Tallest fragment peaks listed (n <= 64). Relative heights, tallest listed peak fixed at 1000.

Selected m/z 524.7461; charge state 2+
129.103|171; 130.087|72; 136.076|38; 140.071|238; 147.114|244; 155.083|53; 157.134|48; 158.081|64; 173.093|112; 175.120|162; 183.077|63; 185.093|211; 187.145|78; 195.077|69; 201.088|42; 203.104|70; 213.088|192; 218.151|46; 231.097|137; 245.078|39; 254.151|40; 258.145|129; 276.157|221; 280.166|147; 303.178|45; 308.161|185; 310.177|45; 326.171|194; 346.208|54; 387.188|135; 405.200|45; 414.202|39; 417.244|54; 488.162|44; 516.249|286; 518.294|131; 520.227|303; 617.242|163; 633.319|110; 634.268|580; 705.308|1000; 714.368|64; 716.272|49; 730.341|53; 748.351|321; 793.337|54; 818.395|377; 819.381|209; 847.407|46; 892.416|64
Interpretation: ETLANDEEK
ID confidence: very strong
Modified residues: none
Molecular formula: C42H69N11O20
Monoisotopic mass: 1047.4720 Da
Precursor mass error: +5.3 ppm
Share of listed intensity explained: 57%
Backbone bonds with an ion: 7 of 8
Fragment ions: 147.114: y1 | 276.157: y2 | 405.200: y3 | 520.227: y4 | 634.268: y5 | 705.308: y6 | 818.395: y7 | 231.097: b2 | 129.103: y1-H2O | 130.087: y1-NH3 | 258.145: y2-H2O | 387.188: y3-H2O | 617.242: y5-NH3 | 213.088: b2-H2O | 326.171: b3-H2O | 203.104: a2 | 245.078: int(DE) | 414.202: int(LAND) | 488.162: int(NDEE)

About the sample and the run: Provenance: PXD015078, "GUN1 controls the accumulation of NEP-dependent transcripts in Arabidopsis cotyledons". Species sampled: Arabidopsis thaliana. Sample details: strain: Col-0; genotype: wild type; material: seedlings (cotyledons); treatment: none (no lincomycin); time: 6 days after sowing; extract: soluble protein fraction. The sample was digested using trypsin. Mass spectrometer: Q Exactive.